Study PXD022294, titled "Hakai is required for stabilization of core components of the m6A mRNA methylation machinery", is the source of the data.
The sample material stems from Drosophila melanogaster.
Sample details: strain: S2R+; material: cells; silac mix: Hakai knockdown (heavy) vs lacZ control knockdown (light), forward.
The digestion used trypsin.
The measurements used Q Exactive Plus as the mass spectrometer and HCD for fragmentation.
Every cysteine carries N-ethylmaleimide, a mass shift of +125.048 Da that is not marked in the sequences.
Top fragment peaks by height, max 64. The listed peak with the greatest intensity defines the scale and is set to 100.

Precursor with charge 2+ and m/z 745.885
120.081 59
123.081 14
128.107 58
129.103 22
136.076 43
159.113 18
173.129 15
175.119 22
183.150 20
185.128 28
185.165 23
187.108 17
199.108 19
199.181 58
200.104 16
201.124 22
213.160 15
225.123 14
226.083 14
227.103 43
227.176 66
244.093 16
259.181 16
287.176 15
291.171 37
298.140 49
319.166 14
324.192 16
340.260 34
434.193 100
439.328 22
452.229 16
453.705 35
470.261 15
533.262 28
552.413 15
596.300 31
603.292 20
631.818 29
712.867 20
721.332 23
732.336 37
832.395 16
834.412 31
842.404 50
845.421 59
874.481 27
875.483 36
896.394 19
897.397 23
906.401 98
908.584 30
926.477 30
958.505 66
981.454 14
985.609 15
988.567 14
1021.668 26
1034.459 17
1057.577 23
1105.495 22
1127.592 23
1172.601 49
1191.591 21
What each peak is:
434.19  b(3)
958.51  y(7)
845.42  y(6)
128.11  a(1)
1172.60  y(9)
136.08  immonium Y
732.34  y(5)
291.17  a(2)
533.26  b(4)
1057.58  y(8)
175.12  y(1)
603.29  y(4)
319.17  b(2)
Peptide call: [+42.0106]-LYDVLIESICR
Est. probability: 75%